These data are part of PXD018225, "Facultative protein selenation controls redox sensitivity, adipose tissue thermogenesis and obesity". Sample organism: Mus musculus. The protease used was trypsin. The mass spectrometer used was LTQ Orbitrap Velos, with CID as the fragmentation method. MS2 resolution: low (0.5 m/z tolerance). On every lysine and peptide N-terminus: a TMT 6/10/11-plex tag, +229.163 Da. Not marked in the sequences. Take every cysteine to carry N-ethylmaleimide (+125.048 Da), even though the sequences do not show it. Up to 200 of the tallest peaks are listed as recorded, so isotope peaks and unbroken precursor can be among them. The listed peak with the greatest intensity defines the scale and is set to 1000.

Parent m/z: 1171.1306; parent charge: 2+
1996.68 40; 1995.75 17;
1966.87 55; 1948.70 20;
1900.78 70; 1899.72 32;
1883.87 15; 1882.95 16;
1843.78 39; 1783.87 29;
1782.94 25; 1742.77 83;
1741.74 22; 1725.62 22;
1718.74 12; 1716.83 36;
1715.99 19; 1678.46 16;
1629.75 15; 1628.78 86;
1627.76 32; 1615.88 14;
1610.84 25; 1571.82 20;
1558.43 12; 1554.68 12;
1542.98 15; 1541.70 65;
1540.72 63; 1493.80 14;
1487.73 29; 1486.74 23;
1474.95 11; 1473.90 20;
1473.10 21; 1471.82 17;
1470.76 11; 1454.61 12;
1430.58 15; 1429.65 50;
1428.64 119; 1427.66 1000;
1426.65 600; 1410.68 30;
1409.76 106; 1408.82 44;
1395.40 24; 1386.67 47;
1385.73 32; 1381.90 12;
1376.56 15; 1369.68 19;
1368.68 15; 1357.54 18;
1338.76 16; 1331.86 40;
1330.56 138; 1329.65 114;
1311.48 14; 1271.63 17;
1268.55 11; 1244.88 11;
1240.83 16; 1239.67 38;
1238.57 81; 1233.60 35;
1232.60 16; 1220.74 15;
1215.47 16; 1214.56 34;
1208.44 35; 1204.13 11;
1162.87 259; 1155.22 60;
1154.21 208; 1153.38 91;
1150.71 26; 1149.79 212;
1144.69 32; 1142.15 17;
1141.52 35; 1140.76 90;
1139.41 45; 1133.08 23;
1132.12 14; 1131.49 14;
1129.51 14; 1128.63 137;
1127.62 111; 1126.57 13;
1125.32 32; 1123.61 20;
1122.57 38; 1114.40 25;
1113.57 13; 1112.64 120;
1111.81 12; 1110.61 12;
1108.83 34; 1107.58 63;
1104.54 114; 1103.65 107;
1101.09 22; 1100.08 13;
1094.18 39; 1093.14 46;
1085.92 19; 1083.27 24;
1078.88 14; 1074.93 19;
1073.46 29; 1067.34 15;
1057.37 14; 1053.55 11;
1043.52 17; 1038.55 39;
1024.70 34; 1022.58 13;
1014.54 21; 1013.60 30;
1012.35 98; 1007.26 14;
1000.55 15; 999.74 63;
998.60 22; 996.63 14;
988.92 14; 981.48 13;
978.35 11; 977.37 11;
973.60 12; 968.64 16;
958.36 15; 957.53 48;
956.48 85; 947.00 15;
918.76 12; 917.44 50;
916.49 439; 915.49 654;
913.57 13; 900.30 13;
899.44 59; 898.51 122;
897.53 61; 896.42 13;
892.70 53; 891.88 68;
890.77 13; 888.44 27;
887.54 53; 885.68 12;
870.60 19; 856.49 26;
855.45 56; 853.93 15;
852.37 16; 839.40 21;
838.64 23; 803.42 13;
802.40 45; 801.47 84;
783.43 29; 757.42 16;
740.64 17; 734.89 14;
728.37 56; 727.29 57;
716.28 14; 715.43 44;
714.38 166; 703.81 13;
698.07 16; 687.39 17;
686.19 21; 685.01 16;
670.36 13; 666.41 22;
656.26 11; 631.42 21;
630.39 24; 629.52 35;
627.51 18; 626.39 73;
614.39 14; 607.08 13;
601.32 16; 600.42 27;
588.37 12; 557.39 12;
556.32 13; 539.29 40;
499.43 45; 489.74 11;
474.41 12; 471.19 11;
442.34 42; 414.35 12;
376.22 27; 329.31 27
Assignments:
329.31 → b1
376.22 → y1
442.34 → b2
499.43 → b3
539.29 → y2
600.42 → b4
626.39 → y3
627.51 → y3 isotope
714.38 → b5
715.43 → b5 isotope
727.29 → y4
783.43 → b6-H2O
801.47 → b6
802.40 → b6 isotope
855.45 → y5
856.49 → y5 isotope
887.54 → a7
897.53 → b7-H2O
898.51 → b7-NH3
899.44 → b7-NH3 isotope
915.49 → b7
916.49 → b7 isotope
956.48 → y6
957.53 → y6 isotope
1103.65 → y7
1162.87 → parent-NH3^2
1214.56 → y8-H2O
1215.47 → y8-H2O isotope
1238.57 → b10
1239.67 → b10 isotope
1329.65 → y9
1385.73 → b11
1409.76 → y10-NH3
1410.68 → y10-NH3 isotope
1426.65 → y10
1486.74 → b12
1540.72 → y11
1541.70 → y11 isotope
1610.84 → y12-NH3
1627.76 → y12
1741.74 → y13
Possible peptides:
* VLGTNSNPPEFTQTSYK (99%)
Chemical formula: C99[13C]8H167N23[15N]2O33
Theoretical neutral mass: 2340.2367 Da
Error: +4.2 ppm
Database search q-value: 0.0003
Source protein: FAT atypical cadherin 1 (Fat1, A0A1L1SQU7)
Taxon: Mus musculus
Precursor neutral mass: 2340.247 Da
Order taken from the database: P9-E10